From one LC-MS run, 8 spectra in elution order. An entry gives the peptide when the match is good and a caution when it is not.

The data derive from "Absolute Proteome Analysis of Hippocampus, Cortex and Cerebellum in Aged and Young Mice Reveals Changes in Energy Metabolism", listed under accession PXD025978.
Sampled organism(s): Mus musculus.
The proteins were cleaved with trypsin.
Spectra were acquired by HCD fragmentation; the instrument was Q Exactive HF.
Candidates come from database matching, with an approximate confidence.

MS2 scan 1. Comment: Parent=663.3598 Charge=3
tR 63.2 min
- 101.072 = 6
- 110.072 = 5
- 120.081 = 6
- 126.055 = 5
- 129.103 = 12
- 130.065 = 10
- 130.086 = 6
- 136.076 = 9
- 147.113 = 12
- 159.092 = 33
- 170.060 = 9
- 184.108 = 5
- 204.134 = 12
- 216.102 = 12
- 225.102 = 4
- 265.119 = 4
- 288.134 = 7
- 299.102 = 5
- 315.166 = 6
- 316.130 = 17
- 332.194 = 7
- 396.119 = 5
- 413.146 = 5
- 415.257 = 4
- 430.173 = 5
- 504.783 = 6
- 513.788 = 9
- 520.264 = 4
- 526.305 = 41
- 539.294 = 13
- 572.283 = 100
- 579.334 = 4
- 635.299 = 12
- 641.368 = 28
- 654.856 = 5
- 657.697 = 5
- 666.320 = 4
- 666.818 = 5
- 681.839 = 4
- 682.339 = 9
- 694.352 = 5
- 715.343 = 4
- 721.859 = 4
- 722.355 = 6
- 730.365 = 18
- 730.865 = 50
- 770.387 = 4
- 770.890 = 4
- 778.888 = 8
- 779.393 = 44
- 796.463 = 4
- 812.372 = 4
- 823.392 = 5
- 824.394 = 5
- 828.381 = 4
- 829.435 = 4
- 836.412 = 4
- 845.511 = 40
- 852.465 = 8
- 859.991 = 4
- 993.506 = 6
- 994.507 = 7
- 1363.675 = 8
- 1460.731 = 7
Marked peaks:
147.113 y1 +K
204.134 y2 +G
332.194 y3 +Q
845.511 y8
852.465 b8
504.783 b9^2+ +R
572.283 b10^2+ +C(diox)
666.320 b12^2+ +ST
129.103 y1-H2O
130.086 y1-NH3
315.166 y3-NH3
770.890 b14-NH3^2+
101.072 a2
415.257 STIL internal
666.818 b12^2+ M+1
Best hit: GAPERILDRC(diox)STILVQGK - 40%; or other - 60%

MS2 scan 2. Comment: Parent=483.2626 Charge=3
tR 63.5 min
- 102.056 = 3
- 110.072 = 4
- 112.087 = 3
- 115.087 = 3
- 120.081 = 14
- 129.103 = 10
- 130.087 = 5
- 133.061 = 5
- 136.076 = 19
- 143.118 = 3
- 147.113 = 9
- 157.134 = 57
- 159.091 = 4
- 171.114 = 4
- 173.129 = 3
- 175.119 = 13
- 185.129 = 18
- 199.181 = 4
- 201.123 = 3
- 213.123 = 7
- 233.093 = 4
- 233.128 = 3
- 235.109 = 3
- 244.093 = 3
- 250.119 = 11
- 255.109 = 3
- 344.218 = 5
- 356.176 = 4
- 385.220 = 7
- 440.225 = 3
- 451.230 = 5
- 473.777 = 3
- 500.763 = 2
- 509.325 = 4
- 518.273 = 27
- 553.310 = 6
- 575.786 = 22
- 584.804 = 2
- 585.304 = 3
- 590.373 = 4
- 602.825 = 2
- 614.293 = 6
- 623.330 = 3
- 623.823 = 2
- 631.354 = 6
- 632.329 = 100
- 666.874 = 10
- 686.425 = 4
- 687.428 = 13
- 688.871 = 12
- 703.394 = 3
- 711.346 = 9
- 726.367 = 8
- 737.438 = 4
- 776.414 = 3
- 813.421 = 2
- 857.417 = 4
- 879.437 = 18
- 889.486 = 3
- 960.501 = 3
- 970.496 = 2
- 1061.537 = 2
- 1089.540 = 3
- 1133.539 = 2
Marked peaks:
175.119 y1 +R
451.230 y3 +FE
614.293 y4 +Y
711.346 y5 +P
356.176 y5^2+
879.437 y7 +PA
440.225 y7^2+
518.273 y8^2+ +R
575.786 y9^2+ +D
632.329 y10^2+ +I
688.871 y11^2+ +L
185.129 b2 +AL
737.438 b7
1133.539 y9-NH3
157.134 a2
385.220 IDR internal
102.056 E immonium
112.087 R-NH3 immonium
120.081 F immonium
136.076 Y immonium
Best hit: ALIDRPAPYFER - 99%
PTMs: none
Theoretical neutral mass: 1446.7619 Da
Intensity explained: 64%
Cleavages seen: 9 of 11

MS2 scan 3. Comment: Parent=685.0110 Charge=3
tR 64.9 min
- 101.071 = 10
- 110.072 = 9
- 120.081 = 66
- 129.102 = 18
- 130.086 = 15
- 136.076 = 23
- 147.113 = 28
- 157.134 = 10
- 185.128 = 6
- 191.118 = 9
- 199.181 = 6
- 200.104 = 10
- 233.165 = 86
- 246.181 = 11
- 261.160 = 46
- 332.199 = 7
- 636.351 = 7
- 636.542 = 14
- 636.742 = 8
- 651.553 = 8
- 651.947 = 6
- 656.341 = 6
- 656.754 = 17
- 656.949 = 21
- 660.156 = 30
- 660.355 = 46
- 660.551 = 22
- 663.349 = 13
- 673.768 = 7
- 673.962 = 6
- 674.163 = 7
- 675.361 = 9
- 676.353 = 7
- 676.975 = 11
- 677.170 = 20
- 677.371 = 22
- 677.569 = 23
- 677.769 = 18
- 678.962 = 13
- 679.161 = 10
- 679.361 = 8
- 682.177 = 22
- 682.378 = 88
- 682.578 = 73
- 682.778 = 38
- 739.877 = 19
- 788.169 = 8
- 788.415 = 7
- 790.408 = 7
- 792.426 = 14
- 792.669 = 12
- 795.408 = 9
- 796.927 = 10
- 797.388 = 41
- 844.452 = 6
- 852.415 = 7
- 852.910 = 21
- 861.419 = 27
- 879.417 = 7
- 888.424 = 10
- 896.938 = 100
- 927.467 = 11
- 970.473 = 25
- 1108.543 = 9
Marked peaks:
147.113 y1 +K
246.181 y2 +V
795.408 y7
675.361 y12^2+
739.877 y13^2+ +E
797.388 y14^2+ +D
861.419 y15^2+ +Q
896.938 y16^2+ +A
970.473 y17^2+ +F
261.160 b2 +IF
332.199 b3 +A
129.102 y1-H2O
130.086 y1-NH3
852.415 y15-H2O^2+
852.910 y15-NH3^2+
888.424 y16-NH3^2+
233.165 a2
200.104 AQ internal
101.071 Q immonium
120.081 F immonium
136.076 Y immonium
Best hit: IFAQDENGINRPVCSYVK - 99%
PTMs: none
Theoretical neutral mass: 2052.0099 Da
Intensity explained: 46%
Cleavages seen: 9 of 17

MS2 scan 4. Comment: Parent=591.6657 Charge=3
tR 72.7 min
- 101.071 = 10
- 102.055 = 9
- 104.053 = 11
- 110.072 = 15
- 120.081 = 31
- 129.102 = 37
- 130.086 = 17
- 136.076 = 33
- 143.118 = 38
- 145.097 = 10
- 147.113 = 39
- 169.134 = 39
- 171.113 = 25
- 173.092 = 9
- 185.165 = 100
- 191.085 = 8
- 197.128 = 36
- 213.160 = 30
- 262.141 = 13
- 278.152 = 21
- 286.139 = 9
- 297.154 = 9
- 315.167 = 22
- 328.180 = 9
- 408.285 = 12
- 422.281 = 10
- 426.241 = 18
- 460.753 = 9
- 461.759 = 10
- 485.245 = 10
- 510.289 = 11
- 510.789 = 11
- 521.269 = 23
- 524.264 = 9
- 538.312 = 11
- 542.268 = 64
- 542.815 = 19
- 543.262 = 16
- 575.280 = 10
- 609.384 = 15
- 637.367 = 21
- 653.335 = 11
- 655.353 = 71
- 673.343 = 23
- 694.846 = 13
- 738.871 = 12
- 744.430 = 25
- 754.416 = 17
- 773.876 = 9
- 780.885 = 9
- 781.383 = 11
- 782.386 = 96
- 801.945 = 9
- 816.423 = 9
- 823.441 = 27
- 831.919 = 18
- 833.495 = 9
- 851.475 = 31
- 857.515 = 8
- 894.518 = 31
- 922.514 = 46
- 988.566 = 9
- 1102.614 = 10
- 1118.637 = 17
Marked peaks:
147.113 y1 +K
485.245 y5
542.268 y6 +G
655.353 y7 +I
328.180 y7^2+
754.416 y8 +V
851.475 y9 +P
426.241 y9^2+
744.430 y15^2+
801.945 y16^2+ +D
171.113 b2 +GL
286.139 b3 +D
823.441 b8
922.514 b9 +V
461.759 b9^2+
510.289 b10^2+ +P
1118.637 b11 +V
129.102 y1-H2O
130.086 y1-NH3
297.154 b6-NH3^2+
143.118 a2
894.518 a9
538.312 PARVN internal
110.072 H immonium
510.789 b10^2+ M+1
Best hit: GLDPARVNVPVIGGH(ox)AGK - 70%; or other - 30%

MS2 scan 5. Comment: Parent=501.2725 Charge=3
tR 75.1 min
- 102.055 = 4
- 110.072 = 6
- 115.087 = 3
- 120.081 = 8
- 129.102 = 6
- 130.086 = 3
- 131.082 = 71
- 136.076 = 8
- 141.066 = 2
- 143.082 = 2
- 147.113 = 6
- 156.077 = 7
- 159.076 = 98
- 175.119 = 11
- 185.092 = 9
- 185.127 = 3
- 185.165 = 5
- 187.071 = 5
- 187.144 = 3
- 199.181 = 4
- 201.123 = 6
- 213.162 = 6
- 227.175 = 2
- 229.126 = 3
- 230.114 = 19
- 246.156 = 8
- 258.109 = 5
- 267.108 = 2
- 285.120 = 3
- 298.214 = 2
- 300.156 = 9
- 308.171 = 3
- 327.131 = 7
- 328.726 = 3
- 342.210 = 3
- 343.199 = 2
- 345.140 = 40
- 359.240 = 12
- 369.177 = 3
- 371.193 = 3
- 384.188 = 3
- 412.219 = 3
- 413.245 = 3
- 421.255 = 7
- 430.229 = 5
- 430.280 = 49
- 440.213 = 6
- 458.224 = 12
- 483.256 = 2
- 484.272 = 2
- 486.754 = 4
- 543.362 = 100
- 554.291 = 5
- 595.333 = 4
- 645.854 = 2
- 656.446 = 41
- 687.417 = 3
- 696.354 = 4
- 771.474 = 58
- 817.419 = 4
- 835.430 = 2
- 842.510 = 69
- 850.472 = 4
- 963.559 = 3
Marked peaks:
156.077 y1 +H
285.120 y2 +E
384.188 y3 +V
483.256 y4 +V
554.291 y5 +A
308.171 b3 +HGL
421.255 b4 +L
835.430 b8
267.108 y2-H2O
817.419 b8-H2O
102.055 E immonium
110.072 H immonium
Best hit: HGLLPSETIAVVEH - 90%
PTMs: none
Theoretical neutral mass: 1500.7936 Da
Intensity explained: 6%
Cleavages seen: 8 of 13

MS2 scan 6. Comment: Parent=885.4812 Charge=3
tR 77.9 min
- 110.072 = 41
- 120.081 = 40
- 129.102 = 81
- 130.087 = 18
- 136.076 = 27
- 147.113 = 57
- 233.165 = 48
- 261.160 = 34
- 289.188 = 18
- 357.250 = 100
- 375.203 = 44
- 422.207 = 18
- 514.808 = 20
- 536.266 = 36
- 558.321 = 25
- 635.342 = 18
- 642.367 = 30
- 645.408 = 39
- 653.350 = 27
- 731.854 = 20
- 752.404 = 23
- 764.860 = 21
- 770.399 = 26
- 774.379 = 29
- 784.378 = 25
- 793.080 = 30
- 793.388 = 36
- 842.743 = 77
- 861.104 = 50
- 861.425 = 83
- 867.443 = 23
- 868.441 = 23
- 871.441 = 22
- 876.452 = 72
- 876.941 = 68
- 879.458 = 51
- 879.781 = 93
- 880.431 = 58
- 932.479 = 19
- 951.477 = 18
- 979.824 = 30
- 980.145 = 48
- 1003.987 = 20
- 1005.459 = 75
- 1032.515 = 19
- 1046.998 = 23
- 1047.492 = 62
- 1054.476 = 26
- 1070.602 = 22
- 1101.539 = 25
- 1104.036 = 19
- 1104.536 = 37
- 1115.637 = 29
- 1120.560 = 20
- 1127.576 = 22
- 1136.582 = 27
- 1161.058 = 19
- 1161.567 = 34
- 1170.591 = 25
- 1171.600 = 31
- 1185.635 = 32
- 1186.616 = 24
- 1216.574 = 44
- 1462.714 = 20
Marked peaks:
147.113 y1 +K
289.188 y3 +AA
1070.602 y10
1185.635 y11 +N(deam)
770.399 y14^2+ +PAW
514.808 b10^2+
1115.637 b11 +S
558.321 b11^2+
642.367 b13^2+ +PA
129.102 y1-H2O
130.087 y1-NH3
110.072 H immonium
136.076 Y immonium
Best hit: LLLPRGGSPHSPAWN(deam)GYTPLHIAAK - 90%
PTMs: deamidation on N15
Theoretical neutral mass: 2653.4129 Da
Intensity explained: 18%
Cleavages seen: 7 of 24

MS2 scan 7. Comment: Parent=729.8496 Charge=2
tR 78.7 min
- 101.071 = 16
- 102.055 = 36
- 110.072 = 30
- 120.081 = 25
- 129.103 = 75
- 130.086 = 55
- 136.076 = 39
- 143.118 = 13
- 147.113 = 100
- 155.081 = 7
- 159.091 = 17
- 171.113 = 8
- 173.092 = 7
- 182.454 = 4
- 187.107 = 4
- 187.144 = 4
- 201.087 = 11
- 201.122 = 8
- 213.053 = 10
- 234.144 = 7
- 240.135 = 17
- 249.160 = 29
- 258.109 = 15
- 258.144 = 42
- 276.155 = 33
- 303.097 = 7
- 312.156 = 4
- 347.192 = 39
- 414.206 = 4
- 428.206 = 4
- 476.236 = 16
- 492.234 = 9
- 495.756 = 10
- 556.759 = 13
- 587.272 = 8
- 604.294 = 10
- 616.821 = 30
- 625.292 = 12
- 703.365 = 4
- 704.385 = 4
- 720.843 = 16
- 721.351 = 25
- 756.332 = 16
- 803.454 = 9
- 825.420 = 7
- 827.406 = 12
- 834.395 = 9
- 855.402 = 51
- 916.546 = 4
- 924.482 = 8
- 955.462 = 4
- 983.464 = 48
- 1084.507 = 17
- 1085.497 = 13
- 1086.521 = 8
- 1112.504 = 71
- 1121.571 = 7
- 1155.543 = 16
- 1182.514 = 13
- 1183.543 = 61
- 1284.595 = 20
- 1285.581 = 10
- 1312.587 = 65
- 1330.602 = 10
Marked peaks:
147.113 y1 +K
276.155 y2 +E
347.192 y3 +A
476.236 y4 +E
604.294 y5 +Q
703.365 y6 +V
834.395 y7 +M
495.756 y8^2+ +R
616.821 y10^2+ +IE
625.292 b5
756.332 b6 +M
855.402 b7 +V
428.206 b7^2+
983.464 b8 +Q
492.234 b8^2+
1112.504 b9 +E
556.759 b9^2+
1183.543 b10 +A
1312.587 b11 +E
129.103 y1-H2O
130.086 y1-NH3
258.144 y2-H2O
587.272 y5-NH3
102.055 a1
312.156 a3
827.406 a7
955.462 a8
1084.507 a9
1155.543 a10
1284.595 a11
720.843 precursor-H2O^2+
173.092 EA-CO internal
201.087 EA internal
258.109 QE internal
101.071 Q immonium
721.351 precursor-H2O^2+ M+1
Best hit: ED(-h2o)IERMVQEAEK - 65%; or E(-h2o)DIERMVQEAEK - 20%
Too few site-determining ions to place the modification firmly.

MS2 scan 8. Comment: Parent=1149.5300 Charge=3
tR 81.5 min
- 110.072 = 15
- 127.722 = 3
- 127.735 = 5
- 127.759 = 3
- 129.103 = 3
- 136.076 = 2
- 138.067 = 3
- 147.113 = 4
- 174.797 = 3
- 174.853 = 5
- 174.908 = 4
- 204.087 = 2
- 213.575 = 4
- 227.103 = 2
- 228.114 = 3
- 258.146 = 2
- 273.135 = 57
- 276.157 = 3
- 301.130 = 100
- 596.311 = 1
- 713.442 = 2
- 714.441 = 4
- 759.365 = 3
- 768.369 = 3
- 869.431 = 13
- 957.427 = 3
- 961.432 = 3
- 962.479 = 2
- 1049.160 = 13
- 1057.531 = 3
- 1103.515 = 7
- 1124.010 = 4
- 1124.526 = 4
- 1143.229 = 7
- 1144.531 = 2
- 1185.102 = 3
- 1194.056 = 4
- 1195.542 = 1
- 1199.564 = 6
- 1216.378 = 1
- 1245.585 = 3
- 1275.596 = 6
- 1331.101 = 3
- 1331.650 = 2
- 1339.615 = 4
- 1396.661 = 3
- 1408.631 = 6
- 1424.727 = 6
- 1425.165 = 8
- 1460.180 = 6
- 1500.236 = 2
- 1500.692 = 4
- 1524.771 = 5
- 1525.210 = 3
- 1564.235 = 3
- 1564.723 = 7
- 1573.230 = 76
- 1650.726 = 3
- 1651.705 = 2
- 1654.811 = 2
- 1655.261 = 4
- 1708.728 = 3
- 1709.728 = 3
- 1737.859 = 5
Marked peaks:
147.113 y1 +K
276.157 y2 +E
957.427 y9
1199.564 y11 +IE
1737.859 y16
869.431 y16^2+
1194.056 y23^2+
1275.596 y24^2+ +Y
1396.661 y26^2+ +IQ(deam)
1425.165 y27^2+ +G
1525.210 y29^2+ +EA
1655.261 y31^2+ +YP
301.130 b2 +HY
768.369 b7
1709.728 b16
1124.526 b21^2+
1245.585 b23^2+ +IE
1650.726 b31^2+
129.103 y1-H2O
258.146 y2-H2O
1331.101 y25-H2O^2+
1564.723 y30-H2O^2+
273.135 a2
227.103 PE internal
110.072 H immonium
136.076 Y immonium
Best hit: HYPEAGIQ(deam)YSSTTTGDGRPLDIEFSGSCSLEK - 85%; or other - 15%
PTMs: deamidation on Q8
Theoretical neutral mass: 3445.5620 Da
Intensity explained: 56%
Cleavages seen: 13 of 31